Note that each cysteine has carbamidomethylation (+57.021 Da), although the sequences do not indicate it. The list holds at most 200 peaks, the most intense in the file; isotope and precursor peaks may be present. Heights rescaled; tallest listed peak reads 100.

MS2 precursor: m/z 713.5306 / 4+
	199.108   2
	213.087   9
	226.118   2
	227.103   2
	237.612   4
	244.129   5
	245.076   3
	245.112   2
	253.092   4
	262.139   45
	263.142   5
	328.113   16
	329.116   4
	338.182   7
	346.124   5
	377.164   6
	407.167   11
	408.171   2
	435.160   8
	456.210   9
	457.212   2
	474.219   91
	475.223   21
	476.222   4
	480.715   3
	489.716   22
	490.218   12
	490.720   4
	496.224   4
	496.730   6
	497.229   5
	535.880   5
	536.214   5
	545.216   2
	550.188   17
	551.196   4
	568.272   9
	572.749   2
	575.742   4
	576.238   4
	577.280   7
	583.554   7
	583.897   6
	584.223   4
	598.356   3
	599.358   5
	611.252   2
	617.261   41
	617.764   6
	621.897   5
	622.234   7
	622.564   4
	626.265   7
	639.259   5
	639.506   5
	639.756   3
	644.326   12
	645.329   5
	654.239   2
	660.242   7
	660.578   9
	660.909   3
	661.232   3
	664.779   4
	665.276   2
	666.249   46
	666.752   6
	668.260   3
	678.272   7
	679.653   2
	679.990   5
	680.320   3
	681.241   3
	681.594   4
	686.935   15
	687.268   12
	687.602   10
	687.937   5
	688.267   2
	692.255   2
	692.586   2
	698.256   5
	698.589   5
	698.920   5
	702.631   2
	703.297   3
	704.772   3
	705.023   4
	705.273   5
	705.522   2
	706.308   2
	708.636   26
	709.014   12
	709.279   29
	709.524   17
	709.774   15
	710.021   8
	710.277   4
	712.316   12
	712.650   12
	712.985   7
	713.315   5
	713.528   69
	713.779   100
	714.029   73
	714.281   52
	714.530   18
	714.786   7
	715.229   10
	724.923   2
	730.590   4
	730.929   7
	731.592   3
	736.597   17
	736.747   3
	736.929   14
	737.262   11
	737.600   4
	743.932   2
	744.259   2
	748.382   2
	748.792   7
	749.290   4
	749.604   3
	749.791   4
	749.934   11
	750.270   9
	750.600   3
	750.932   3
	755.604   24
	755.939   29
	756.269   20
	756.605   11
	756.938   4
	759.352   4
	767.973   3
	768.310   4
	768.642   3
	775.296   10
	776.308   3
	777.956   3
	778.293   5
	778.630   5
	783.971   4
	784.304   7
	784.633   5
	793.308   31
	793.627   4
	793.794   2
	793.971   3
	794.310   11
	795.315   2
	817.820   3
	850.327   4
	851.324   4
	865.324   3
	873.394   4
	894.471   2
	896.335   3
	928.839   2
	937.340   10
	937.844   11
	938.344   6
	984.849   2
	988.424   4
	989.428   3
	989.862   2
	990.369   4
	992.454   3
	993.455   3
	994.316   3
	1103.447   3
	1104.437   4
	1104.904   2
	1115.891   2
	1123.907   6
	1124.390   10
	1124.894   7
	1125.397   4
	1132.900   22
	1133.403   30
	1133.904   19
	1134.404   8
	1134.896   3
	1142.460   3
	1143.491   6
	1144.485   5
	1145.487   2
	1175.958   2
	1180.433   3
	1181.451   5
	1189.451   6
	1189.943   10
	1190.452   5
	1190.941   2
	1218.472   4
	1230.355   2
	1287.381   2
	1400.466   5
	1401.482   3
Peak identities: 262.139 is y2 +DK, 377.164 is y3 +D, 474.219 is y4 +P, 237.612 is y4++, 644.326 is y6 +GI, 759.352 is y7 +D, 873.394 is y8 +N, 988.424 is y9 +D, 1103.447 is y10 +D, 1218.472 is y11 +D, 937.340 is y17++, 686.935 is y19+++ +GK, 767.973 is y21+++ +KD, 639.259 is y23++++ +HD, 435.160 is b4, 550.188 is b5 +D, 678.272 is b6 +K, 793.308 is b7 +D, 850.327 is b8 +G, 489.716 is b9++ +K, 575.742 is b11++ +GD, 611.252 is b12++ +A, 748.792 is b14++ +CD, 545.216 is b15+++ +H, 583.554 is b16+++ +D, 621.897 is b17+++ +D, 989.862 is b18++ +D, 660.242 is b18+++, 698.256 is b19+++ +N, 736.597 is b20+++ +D, 1132.900 is b21++ +G, 755.604 is b21+++, 1189.451 is b22++ +I, 244.129 is y2-H2O, 245.112 is y2-NH3, 456.210 is y4-H2O, 928.839 is y17-NH3++, 1142.460 is y21-H2O++, 775.296 is b7-H2O, 480.715 is b9-H2O++, 1123.907 is b21-H2O++, 1124.390 is b21-NH3++, 1180.433 is b22-H2O++, 407.167 is a4, 709.279 is parent-NH3++++, 713.528 is parent++++, 213.087 is internal-PD, 253.092 is internal-DH, 328.113 is internal-PDD, 263.142 is y2 M+1, 329.116 is internal-PDD M+1, 408.171 is a4 M+1, 457.212 is y4-H2O M+1, 475.223 is y4 M+1, 476.222 is y4 M+2, 490.218 is b9++ M+1, 490.720 is b9++ M+2, 551.196 is b5 M+1, 622.234 is b17+++ M+1, 622.564 is b17+++ M+2, 639.506 is y23++++ M+1, 639.756 is y23++++ M+2, 645.329 is y6 M+1, 660.578 is b18+++ M+1, 660.909 is b18+++ M+2, 687.268 is y19+++ M+1, 687.602 is y19+++ M+2, 687.937 is y19+++ M+3, 698.589 is b19+++ M+1, 698.920 is b19+++ M+2, 709.524 is parent-NH3++++ M+1, 709.774 is parent-NH3++++ M+2, 710.021 is parent-NH3++++ M+3, 713.779 is parent++++ M+1, 714.029 is parent++++ M+2, 714.281 is parent++++ M+3, 736.929 is b20+++ M+1, 737.262 is b20+++ M+2, 737.600 is b20+++ M+3, 749.290 is b14++ M+1, 749.791 is b14++ M+2, 755.939 is b21+++ M+1, 756.269 is b21+++ M+2, 756.605 is b21+++ M+3, 768.310 is y21+++ M+1, 768.642 is y21+++ M+2, 851.324 is b8 M+1, 937.844 is y17++ M+1, 938.344 is y17++ M+2, 989.428 is y9 M+1, 990.369 is b18++ M+1, 1124.894 is b21-NH3++ M+1, 1125.397 is b21-NH3++ M+2, 1133.403 is b21++ M+1, 1133.904 is b21++ M+2, 1134.404 is b21++ M+3, 1189.943 is b22++ M+1, 1190.452 is b22++ M+2
Rank 1: [Gln->pyro-Glu]-QADHDKDGKGDACDHDDDNDGIPDDK
Posterior probability: 99%
Modified residues: cyclisation to pyroglutamate on the N-terminus
Chemical formula: C111H163N35O52S
Monoisotopic mass: 2850.0907 Da
Bonds covered: 20 of 25
Source protein: Thrombospondin-1 (THBS1, P07996)
Organism: Homo sapiens
Precursor neutral mass: 2850.093 Da
Order taken from the database: Q1-D3, G10-D11, C13-D14, D25-K26

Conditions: The biological material was derived from Homo sapiens. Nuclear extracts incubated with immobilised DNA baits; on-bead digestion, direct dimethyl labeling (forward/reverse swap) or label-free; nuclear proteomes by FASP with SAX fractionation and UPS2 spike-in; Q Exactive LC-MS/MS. Sample conditions: material: peripheral blood mononuclear cell nuclear extract; treatment: none (nuclear proteome); extract: nuclear extract, FASP digest; method: label-free, SAX fractionation; fraction: SAX pH 3. Fragment ions were generated by HCD.